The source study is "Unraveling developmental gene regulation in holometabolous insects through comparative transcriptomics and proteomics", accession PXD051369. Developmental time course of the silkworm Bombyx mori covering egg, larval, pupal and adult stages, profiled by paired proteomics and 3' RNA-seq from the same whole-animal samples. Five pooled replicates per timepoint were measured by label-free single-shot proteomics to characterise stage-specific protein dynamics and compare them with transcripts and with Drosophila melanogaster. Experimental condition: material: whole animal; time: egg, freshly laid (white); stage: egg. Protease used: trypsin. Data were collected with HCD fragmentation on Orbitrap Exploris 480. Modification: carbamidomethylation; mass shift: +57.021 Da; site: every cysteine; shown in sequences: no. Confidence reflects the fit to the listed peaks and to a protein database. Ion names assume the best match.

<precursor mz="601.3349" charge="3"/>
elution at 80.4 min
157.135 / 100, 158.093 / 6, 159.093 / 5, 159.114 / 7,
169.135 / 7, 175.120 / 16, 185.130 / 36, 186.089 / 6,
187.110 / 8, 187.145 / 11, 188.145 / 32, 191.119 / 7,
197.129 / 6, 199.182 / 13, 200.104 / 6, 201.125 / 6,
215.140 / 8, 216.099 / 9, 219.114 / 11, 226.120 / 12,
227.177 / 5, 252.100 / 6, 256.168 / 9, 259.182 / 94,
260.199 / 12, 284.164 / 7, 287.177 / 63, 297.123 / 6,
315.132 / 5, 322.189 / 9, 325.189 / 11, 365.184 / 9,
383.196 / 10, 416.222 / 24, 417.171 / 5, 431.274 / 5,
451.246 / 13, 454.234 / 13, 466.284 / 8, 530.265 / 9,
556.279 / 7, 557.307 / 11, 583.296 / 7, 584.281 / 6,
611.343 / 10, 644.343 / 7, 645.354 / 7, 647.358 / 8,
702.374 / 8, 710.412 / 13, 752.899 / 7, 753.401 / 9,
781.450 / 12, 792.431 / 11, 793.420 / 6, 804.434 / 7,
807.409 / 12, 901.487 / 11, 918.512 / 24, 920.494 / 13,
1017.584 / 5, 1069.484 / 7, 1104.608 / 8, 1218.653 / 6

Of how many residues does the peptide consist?
It contains 17 residues.

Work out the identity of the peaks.
a2 (157.135) | b2 (185.130) | y8 (918.512) | y6 (710.412) | y8-NH3^2 (451.246) | y2 (260.199) | y7 (781.450) | y8-NH3 (901.487) | y5 (611.343) | y14^2 isotope (753.401) | y13^2 (702.374) | y10 (1104.608) | y12^2 (645.354) | y14^2 (752.899) | y11 (1218.653) | y9 (1017.584)

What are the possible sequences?
AILTNANSVHAVSTYLK (confident)

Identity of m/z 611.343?
m/z 611.343 is assigned as y5, that is, the last 5 residues (STYLK), charge 1+.

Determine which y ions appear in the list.
y2, y5, y6, y7, y8, y9, y10, y11, y12, y13 and y14.